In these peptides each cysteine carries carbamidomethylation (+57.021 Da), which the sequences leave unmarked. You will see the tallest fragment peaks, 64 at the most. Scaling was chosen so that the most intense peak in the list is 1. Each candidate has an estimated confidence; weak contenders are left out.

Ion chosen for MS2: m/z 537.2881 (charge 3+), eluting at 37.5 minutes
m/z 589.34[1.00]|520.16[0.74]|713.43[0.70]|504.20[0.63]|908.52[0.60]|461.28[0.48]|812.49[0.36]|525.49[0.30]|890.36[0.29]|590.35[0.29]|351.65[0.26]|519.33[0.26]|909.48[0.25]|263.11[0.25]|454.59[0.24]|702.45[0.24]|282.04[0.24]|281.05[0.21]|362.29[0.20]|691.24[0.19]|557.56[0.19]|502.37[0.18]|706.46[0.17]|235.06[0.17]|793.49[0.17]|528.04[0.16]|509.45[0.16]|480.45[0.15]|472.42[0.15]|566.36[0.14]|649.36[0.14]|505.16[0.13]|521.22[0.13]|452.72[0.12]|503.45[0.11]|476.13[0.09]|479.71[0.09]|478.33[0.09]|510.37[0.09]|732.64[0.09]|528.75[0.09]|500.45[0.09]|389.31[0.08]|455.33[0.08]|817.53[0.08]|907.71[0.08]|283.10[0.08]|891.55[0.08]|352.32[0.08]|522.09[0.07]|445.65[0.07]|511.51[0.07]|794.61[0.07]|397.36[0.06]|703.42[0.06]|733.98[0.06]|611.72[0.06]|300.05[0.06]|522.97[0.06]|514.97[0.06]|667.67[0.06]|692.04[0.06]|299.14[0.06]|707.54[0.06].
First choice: M(ox)LTNLIN(deam)SGFILEK
Posterior probability: 99%
Chemical formula: C72H120N16O23S | Calculated monoisotopic mass: 1608.8433 Da | Explained intensity: 33% | Bond coverage: 9 of 13 | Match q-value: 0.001 | Protein: Glutamine synthetase (glnA1, P9WN39) | Species: Mycobacterium tuberculosis | Order taken from the database: M1-T3, N4-L5, L12-E13
Fragment matches:
ion	m/z
b5	589.34
y8	908.52
b5 iso1	590.35
y8 iso1	909.48
b6	702.45
b3	362.29
y4	502.37
y6	706.46
y7	793.49
b9-H2O²⁺	472.42
y5	649.36
b8²⁺	452.72
b13²⁺	732.64
y3	389.31
b7	817.53
y7 iso1	794.61
y7²⁺	397.36
b6 iso1	703.42
y6 iso1	707.54

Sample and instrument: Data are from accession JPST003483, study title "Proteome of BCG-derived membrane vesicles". Origin (species): Mycobacterium tuberculosis variant bovis BCG. The proteins had been digested by trypsin. Measured on LTQ Orbitrap Velos Pro. Low-resolution MS/MS; allow 0.5 m/z on fragment masses.